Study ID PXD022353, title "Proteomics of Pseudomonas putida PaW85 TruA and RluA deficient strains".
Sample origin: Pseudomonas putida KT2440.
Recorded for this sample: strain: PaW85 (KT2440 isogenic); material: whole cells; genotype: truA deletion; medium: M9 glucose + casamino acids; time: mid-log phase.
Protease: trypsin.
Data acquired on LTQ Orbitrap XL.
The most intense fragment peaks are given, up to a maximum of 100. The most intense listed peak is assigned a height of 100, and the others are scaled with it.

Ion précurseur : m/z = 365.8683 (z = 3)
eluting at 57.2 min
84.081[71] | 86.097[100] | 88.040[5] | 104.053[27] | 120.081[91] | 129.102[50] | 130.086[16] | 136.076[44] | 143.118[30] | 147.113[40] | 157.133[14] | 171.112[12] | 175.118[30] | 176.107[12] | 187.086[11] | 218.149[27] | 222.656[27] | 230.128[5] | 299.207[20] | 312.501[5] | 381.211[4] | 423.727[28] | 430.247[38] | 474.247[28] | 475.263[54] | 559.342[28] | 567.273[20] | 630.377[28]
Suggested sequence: KAVMVDAYAK
Assignment confidence: 99%
Could also be: none
Elemental formula: C49H82N12O14S
Monoisotopic mass: 1094.5794 Da
Mass error: +3.3 ppm
Explained intensity: 42%
Backbone bonds with an ion: 6 of 9
Taxon: Pseudomonas putida
Residues whose order the peaks leave open: K1-V3, D6-A7
Marked peaks: 147.113 = y1, 218.149 = y2, 381.211 = y3, 567.273 = y5, 299.207 = b3, 430.247 = b4, 129.102 = y1-18, 130.086 = y1-17, 84.081 = imm K-17, 88.040 = imm D, 104.053 = imm M, 136.076 = imm Y